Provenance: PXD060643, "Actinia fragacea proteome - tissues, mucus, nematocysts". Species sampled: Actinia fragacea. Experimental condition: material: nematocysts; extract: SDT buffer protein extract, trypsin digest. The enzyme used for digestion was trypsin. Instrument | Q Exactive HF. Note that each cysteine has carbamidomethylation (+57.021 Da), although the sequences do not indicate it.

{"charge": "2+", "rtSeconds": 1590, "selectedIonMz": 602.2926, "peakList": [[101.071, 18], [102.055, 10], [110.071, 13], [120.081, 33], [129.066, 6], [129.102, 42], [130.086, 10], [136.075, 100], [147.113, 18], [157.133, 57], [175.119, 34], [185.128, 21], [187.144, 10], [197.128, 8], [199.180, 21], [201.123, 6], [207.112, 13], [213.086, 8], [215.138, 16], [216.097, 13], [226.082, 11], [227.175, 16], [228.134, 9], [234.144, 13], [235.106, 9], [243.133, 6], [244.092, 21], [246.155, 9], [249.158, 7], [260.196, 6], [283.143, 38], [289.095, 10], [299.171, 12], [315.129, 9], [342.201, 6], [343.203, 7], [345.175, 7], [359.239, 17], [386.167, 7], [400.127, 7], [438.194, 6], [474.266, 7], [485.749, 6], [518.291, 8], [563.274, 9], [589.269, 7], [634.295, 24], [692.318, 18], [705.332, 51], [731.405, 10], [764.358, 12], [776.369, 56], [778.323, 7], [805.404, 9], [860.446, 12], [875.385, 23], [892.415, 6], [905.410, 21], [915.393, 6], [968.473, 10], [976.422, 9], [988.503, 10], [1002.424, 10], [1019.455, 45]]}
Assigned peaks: 102.055 -> imm(E), 157.133 -> a2, 175.119 -> y1, 185.128 -> b2, 246.155 -> y2, 299.171 -> b3, 315.129 -> int(NEA), 359.239 -> y3, 386.167 -> int(NEAA), 474.266 -> y4, 634.295 -> y5, 705.332 -> y6, 776.369 -> y7, 905.410 -> y8, 1002.424 -> y9-NH3, 1019.455 -> y9
First choice: AINEAACDIAR
Chance of being right: 99%
Modified residues: only the fixed ones; Mass error: -0.6 ppm; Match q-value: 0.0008; Source protein: Betaine--homocysteine S-methyltransferase 1-like (LOC116294619, A0A6P8HSE7); Position in protein: 92-102; Cleavage: one end was not made by the enzyme